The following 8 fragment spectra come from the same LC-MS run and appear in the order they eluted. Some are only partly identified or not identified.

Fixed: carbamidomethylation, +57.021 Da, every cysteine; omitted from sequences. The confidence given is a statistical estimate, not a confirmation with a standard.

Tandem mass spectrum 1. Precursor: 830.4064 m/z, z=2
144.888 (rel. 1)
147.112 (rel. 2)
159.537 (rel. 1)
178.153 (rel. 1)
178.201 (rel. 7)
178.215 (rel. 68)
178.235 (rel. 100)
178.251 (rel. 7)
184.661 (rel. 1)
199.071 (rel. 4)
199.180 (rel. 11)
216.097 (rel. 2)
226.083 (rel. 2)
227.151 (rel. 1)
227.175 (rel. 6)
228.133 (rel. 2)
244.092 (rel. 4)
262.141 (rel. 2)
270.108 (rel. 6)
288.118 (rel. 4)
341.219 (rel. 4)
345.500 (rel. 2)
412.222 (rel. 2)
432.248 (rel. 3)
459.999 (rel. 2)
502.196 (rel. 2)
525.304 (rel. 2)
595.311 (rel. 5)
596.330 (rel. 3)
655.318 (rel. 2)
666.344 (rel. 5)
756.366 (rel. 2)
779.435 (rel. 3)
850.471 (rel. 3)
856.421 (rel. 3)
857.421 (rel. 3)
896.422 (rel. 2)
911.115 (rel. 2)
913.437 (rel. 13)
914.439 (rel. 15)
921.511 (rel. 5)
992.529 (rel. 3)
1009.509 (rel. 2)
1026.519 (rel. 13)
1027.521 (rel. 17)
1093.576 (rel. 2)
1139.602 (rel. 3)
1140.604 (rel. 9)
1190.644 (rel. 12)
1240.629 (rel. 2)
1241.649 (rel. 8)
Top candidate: DTAMTIIGTTTFGSSR at M+1
Assignment confidence: high, 90%
Lower-ranked matches: none in contention
PTMs: none
Bonds covered: 5 of 15
Annotation: 199.071 [b2-H2O+], 270.108 [b3-H2O+], 288.118 [b3+], 502.196 [b5-H2O+], 856.421 [y8+], 857.421 [y8+ isotope], 913.437 [y9+], 914.439 [y9+ isotope], 1026.519 [y10+], 1027.521 [y10+ isotope], 1139.602 [y11+], 1140.604 [y11+ isotope]

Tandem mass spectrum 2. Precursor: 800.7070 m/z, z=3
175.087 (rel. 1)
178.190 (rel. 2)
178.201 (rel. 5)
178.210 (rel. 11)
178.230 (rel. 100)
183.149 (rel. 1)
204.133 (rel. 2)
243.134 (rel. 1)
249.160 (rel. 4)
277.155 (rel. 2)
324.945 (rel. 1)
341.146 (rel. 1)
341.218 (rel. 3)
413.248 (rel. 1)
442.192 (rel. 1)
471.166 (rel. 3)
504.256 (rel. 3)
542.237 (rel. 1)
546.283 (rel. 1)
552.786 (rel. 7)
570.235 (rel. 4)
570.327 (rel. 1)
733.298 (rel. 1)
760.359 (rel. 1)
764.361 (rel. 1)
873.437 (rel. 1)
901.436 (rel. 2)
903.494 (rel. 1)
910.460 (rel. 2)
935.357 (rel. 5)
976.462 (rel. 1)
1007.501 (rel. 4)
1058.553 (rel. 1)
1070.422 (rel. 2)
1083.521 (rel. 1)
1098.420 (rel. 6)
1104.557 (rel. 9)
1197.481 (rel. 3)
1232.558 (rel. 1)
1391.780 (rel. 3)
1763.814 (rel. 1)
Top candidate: MDSHVYSDYVVPPS[Formyl]YDSLLGK
Assignment confidence: low, 45%
Lower-ranked matches: MDSHVYSDYVVPPSYDS[Formyl]LLGK (low, 45%)
Too few site-determining ions to place the modification firmly.
Annotation under the best match: 204.133 [y2+], 471.166 [b4+], 504.256 [y9++], 542.237 [a5+], 552.786 [y10++], 570.235 [b5+], 733.298 [b6+], 910.460 [y8+], 935.357 [b8+], 1007.501 [y9+], 1070.422 [a9+], 1098.420 [b9+], 1104.557 [y10+], 1197.481 [b10+]

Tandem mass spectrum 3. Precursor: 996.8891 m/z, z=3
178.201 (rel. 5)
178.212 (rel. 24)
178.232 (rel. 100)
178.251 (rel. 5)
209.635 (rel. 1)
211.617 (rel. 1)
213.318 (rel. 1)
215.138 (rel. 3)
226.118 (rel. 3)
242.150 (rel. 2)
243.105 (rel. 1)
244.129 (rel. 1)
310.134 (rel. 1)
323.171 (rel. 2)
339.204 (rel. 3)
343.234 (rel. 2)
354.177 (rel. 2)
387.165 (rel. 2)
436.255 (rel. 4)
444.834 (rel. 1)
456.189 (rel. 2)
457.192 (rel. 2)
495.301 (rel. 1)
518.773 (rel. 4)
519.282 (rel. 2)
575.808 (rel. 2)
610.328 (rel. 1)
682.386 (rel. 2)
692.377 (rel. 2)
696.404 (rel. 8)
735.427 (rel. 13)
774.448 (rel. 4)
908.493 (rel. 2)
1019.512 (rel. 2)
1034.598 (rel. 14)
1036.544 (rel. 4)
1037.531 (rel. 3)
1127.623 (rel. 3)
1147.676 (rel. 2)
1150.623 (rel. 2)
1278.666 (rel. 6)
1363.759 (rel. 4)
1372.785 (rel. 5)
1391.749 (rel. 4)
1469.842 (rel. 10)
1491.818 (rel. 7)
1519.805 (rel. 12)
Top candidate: ELPVSRPEEIQIQPPQLPLQPQQPVK
Assignment confidence: high, 90%
Lower-ranked matches: none in contention
PTMs: none
Bonds covered: 12 of 25
Annotation: 215.138 [a2+], 323.171 [internal QPP], 339.204 [internal IQP], 343.234 [y3+], 354.177 [internal QPQ], 436.255 [internal IQPP], 575.808 [b10++], 682.386 [b6+], 696.404 [y6+], 735.427 [y13++], 908.493 [b8+], 1019.512 [b9-H2O+], 1034.598 [y9+], 1037.531 [b9+], 1147.676 [y10+], 1150.623 [b10+], 1278.666 [b11+], 1363.759 [a12+], 1372.785 [y12+], 1391.749 [b12+], 1469.842 [y13+], 1491.818 [a13+], 1519.805 [b13+]

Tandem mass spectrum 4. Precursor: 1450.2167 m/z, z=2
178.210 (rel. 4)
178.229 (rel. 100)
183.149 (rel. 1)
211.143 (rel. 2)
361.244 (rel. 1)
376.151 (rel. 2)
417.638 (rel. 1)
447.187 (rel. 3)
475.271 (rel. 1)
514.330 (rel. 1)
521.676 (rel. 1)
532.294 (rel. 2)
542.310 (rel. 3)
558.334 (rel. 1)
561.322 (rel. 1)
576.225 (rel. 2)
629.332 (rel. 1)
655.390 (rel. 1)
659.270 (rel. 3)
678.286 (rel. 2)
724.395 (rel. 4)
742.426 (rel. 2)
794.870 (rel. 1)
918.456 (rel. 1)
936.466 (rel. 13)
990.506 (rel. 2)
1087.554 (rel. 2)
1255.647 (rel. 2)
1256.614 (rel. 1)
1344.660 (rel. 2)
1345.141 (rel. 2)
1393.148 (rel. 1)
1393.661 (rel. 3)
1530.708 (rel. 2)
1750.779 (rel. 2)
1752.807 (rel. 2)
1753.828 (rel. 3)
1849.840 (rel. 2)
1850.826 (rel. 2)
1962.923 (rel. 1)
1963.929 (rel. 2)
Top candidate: IPPPHLSPFVDNEAEGYVPDYAETIK at M+1
Assignment confidence: moderate, 80%
Lower-ranked matches: IPPPHLSPFVDN[Deamidated]EAEGYVPDYAETIK (very low, 10%)
Deamidation and a 13C precursor both add about 1 Da.
Annotation under the best match: 183.149 [a2+], 211.143 [b2+], 361.244 [y3+], 542.310 [b5+], 561.322 [y5+], 655.390 [b6+], 724.395 [y6+], 742.426 [b7+], 918.456 [y8-H2O+], 936.466 [y8+], 1344.660 [y24++], 1393.148 [y25++], 1393.661 [y25++ isotope], 1962.923 [b18+], 1963.929 [b18+ isotope]

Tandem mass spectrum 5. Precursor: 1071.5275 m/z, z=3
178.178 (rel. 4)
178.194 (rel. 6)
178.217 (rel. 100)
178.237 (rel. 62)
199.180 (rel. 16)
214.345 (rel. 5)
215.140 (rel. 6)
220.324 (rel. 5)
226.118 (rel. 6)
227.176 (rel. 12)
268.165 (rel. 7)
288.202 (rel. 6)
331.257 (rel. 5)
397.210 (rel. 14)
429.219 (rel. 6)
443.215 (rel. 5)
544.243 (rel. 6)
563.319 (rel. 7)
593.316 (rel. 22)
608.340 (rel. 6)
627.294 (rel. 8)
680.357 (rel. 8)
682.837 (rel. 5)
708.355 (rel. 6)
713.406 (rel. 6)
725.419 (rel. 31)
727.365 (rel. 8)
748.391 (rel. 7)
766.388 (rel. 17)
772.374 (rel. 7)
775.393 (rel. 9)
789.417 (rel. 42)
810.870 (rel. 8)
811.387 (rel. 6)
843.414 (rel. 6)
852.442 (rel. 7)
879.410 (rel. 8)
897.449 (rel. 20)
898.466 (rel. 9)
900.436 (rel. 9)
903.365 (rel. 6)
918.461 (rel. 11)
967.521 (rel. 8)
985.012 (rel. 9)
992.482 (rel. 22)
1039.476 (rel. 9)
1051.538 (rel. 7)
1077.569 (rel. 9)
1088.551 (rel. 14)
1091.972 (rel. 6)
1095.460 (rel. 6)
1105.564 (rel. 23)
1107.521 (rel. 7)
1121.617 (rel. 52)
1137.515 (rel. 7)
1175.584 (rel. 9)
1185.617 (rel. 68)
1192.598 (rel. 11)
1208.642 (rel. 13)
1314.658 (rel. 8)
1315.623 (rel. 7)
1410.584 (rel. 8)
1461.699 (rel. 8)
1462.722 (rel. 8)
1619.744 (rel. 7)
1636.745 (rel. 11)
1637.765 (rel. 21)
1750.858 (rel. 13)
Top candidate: IIWEHSPEISGNSGEIFEPGLEPEGM[Oxidation]LVK at M+2
Assignment confidence: moderate, 75%
Lower-ranked matches: IIWEHSPEISGN[Deamidated]SGEIFEPGLEPEGM[Oxidation]LVK at M+1 (very low, 10%)
Deamidation and a 13C precursor both add about 1 Da.
Annotation under the best match: 199.180 [a2+], 227.176 [b2+], 268.165 [internal PGL], 397.210 [internal EPGL], 544.243 [internal PEGM[Oxidation]L], 563.319 [y5+], 593.316 [y11++], 725.419 [y7-CH4SO+], 766.388 [b6+], 789.417 [y7+], 843.414 [y15-H2O++], 852.442 [y15++], 918.461 [y8+], 992.482 [b8+], 1077.569 [a9+], 1088.551 [y10+], 1105.564 [b9+], 1121.617 [y11-CH4SO+], 1185.617 [y11+], 1192.598 [b10+], 1314.658 [y12+], 1315.623 [b24-H2O++], 1619.744 [b15-NH3+], 1636.745 [b15+]

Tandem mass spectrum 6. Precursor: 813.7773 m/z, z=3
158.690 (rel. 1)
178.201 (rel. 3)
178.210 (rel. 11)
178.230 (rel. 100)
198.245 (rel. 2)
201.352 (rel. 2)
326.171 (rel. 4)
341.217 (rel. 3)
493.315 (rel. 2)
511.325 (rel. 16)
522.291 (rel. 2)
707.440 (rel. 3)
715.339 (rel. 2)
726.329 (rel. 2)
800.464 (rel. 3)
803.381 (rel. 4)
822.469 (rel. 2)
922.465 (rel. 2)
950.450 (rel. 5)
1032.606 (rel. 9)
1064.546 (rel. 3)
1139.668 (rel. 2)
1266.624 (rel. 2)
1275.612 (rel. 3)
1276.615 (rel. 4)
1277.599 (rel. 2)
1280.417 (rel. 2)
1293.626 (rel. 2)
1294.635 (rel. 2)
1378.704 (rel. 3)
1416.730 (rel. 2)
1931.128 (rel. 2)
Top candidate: TRLNSACFIETIPLDPVPPVAK at M+1
Assignment confidence: high, 90%
Lower-ranked matches: none in contention
PTMs: only the fixed ones
Bonds covered: 7 of 21
Annotation: 326.171 [internal PLD], 511.325 [y5+], 522.291 [internal PLDPV], 707.440 [y7+], 803.381 [b7+], 822.469 [y8+], 950.450 [b8+], 1032.606 [y10+], 1275.612 [b11-H2O+], 1276.615 [b11-H2O+ isotope], 1293.626 [b11+], 1294.635 [b11+ isotope]

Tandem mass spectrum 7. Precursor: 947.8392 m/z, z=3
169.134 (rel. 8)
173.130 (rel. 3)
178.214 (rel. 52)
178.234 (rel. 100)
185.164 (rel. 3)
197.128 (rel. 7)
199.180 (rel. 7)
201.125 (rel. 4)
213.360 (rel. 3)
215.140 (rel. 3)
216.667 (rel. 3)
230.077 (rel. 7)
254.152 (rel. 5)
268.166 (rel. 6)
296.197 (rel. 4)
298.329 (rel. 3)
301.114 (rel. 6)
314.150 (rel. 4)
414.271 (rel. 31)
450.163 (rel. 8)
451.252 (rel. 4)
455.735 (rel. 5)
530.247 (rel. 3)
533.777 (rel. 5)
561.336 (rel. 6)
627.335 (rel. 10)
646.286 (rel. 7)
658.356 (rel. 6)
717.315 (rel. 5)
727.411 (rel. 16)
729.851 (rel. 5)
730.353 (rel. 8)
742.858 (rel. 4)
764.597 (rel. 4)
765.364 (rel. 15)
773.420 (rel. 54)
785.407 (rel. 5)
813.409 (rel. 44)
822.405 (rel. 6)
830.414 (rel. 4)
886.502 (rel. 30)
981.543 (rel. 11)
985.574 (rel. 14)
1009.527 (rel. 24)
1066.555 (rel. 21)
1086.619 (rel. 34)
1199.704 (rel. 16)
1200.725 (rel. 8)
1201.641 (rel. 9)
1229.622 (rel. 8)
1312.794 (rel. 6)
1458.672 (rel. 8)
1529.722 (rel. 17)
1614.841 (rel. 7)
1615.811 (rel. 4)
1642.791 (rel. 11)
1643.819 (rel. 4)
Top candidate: ILREDGEPVGYNDALITVLPS[Formyl]FPGIK
Assignment confidence: high, 90%
Lower-ranked matches: none in contention
PTMs: formylation on S21
Bonds covered: 14 of 25
Annotation: 169.134 [internal PV-CO], 173.130 [internal TV-CO], 197.128 [internal PV], 199.180 [a2+], 201.125 [internal TV], 215.140 [internal IT], 230.077 [internal ND], 254.152 [internal PVG], 268.166 [internal PGI], 301.114 [internal NDA], 414.271 [y4+], 450.163 [internal GYND], 455.735 [b8++], 533.777 [b10++], 561.336 [y5+], 646.286 [internal PVGYND], 658.356 [y6-H2O+], 729.851 [b13++], 730.353 [b13++ isotope], 765.364 [b14++], 773.420 [y7+], 813.409 [b7+], 886.502 [y8+], 981.543 [a9+], 985.574 [y9+], 1009.527 [b9+], 1066.555 [b10+], 1086.619 [y10+], 1199.704 [y11+], 1229.622 [b11+], 1312.794 [y12+], 1458.672 [b13+], 1529.722 [b14+], 1642.791 [b15+]

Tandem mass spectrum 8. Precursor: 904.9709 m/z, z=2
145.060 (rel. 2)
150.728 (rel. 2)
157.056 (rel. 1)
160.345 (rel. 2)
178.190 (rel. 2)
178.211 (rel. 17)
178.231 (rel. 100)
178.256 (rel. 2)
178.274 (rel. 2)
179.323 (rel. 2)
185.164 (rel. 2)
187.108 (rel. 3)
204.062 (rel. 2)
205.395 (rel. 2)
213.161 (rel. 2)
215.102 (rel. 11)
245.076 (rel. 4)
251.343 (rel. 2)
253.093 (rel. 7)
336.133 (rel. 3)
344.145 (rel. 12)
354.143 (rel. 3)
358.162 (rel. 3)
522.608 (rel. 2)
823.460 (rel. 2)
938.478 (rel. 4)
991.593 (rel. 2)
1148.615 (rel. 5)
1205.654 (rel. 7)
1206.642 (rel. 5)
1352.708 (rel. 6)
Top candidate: VDEIFGPIN[Deamidated]ESLFSIK
Assignment confidence: high, 90%
Lower-ranked matches: none in contention
PTMs: deamidation on N9
Bonds covered: 7 of 15
Annotation: 187.108 [a2+], 215.102 [b2+], 344.145 [b3+], 358.162 [internal DEI], 823.460 [y7+], 938.478 [y8+], 1148.615 [y10+], 1205.654 [y11+], 1352.708 [y12+]

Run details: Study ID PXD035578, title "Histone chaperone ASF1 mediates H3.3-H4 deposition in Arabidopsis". Taxonomy: Arabidopsis thaliana. Proteolytic enzyme: trypsin. Precursors were fragmented using HCD.